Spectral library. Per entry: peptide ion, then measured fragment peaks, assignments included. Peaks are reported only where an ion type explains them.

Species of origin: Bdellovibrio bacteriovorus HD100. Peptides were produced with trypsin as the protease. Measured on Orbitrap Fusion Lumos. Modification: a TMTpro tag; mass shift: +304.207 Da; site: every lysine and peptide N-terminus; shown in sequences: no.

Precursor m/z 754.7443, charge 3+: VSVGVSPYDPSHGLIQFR
110.071[163] (imm H)
226.118[92] (internal SVG-H2O)
233.128[91] (internal PY-CO)
244.129[32] (internal SVG)
261.123[49] (internal PY)
305.214[78] (intact tag)
322.186[65] (y2)
348.155[38] (internal SPY)
376.150[355] (internal PYD)
376.287[99] (a1)
404.283[314] (b1)
435.750[362] (y7^2+)
450.245[97] (y3)
463.182[140] (internal SPYD)
479.266[93] (y8^2+)
491.314[263] (b2)
527.792[271] (y9^2+)
562.387[67] (a3)
563.329[139] (y4)
572.372[84] (b3-H2O)
585.305[70] (y10^2+)
585.807[80] (y10^2+ isotope)
590.383[248] (b3)
605.338[35] (internal PSHGLI)
647.404[815] (b4)
676.412[105] (y5)
715.363[112] (y12^2+)
715.865[168] (y12^2+ isotope)
718.478[134] (a5)
733.435[648] (y6)
746.472[484] (b5)
805.510[62] (a6)
815.495[146] (b6-H2O)
833.504[489] (b6)
870.492[222] (y7)
957.525[162] (y8)
1036.568[43] (y9-H2O)
1037.557[61] (y9-NH3)
1054.576[1000] (y9)
1169.607[109] (y10)
1208.646[135] (b9)
1332.666[45] (y11)
1333.666[58] (y11 isotope)
1429.724[130] (y12)
1430.722[157] (y12 isotope)
1516.746[50] (y13)
1517.750[72] (y13 isotope)
Posterior probability: 99%

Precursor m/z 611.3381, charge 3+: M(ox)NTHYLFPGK
305.215[482] (intact tag)
402.703[749] (b4^2+)
451.319[960] (y1)
484.234[583] (b5^2+)
508.341[419] (y2)
605.394[1000] (y3)
667.341[309] (b3)
752.462[252] (y4)
Posterior probability: 99%

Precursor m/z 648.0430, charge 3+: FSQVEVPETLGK
227.102[250] (internal PE)
229.117[50] (internal VE)
305.213[98] (intact tag)
310.139[236] (internal PET-H2O)
328.149[243] (internal PET)
451.319[216] (y1)
452.282[175] (b1)
465.781[95] (y6-H2O^2+)
474.787[185] (y6^2+)
508.340[997] (y2)
621.423[269] (y3)
639.377[66] (a3)
667.372[739] (b3)
722.472[335] (y4)
738.447[53] (a4)
749.417[231] (b4-NH3)
766.439[395] (b4)
851.508[100] (y5)
895.482[1000] (b5)
930.556[50] (y6-H2O)
948.565[422] (y6)
966.560[70] (a6)
994.550[454] (b6)
Posterior probability: 99%

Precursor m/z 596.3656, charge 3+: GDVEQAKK
305.215[465] (intact tag)
362.236[184] (b1)
451.320[773] (y1)
477.262[1000] (b2)
477.833[113] (y3^2+)
541.862[388] (y4^2+)
576.330[320] (b3)
590.690[143] (parent-NH3^3+)
606.383[214] (y5^2+)
655.917[658] (y6^2+)
668.890[292] (b7^2+)
705.376[593] (b4)
713.426[150] (y7^2+)
904.470[238] (b6)
1211.760[170] (y5)
Posterior probability: 99%

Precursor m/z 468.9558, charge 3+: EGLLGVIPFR
419.241[764] (y3)
434.256[236] (b1)
491.278[823] (b2)
532.322[495] (y4)
604.363[1000] (b3)
688.413[728] (y6)
774.472[431] (b5)
Posterior probability: 99%